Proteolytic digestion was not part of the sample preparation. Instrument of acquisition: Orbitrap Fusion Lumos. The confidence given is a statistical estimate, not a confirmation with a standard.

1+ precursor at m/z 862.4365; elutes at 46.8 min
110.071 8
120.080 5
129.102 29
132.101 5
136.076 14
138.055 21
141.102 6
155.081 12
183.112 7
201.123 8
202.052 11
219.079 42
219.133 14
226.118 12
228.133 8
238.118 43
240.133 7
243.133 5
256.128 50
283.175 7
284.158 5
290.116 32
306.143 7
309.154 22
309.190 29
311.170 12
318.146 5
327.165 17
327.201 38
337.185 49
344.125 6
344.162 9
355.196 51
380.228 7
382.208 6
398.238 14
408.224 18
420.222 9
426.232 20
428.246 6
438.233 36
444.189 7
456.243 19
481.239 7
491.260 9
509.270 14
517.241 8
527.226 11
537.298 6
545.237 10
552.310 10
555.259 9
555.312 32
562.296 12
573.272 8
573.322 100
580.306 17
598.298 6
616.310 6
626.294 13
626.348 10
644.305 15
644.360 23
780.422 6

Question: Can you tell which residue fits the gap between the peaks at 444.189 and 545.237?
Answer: The match is threonine (T): gap 101.048, residue mass 101.048.

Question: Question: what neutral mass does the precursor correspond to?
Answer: 861.429 Da, i.e. (m/z − 1.00728) × 1.

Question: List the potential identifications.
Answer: AM(+15.99)APGTVTV (prob. 0.99)

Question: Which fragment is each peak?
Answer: 219.133 -> y2; 573.322 -> y6; 644.360 -> y7; 219.079 -> b2; 290.116 -> b3; 444.189 -> b5; 545.237 -> b6; 644.305 -> b7; 201.123 -> y2-H2O; 555.312 -> y6-H2O; 626.348 -> y7-H2O; 155.081 -> b2-CH4SO; 226.118 -> b3-CH4SO; 481.239 -> b6-CH4SO; 527.226 -> b6-H2O; 580.306 -> b7-CH4SO; 626.294 -> b7-H2O; 517.241 -> a6; 616.310 -> a7; 238.118 -> internal-PGT-H2O; 256.128 -> internal-PGT; 327.165 -> internal-APGT; 355.196 -> internal-PGTV; 456.243 -> internal-PGTVT

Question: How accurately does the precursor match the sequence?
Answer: Theoretical m/z 862.4339; mass error +3.0 ppm.

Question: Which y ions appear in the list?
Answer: y2, y6 and y7.

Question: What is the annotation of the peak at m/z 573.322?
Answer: The ion y6 accounts for m/z 573.322: the last 6 residues (PGTVTV), charge 1+.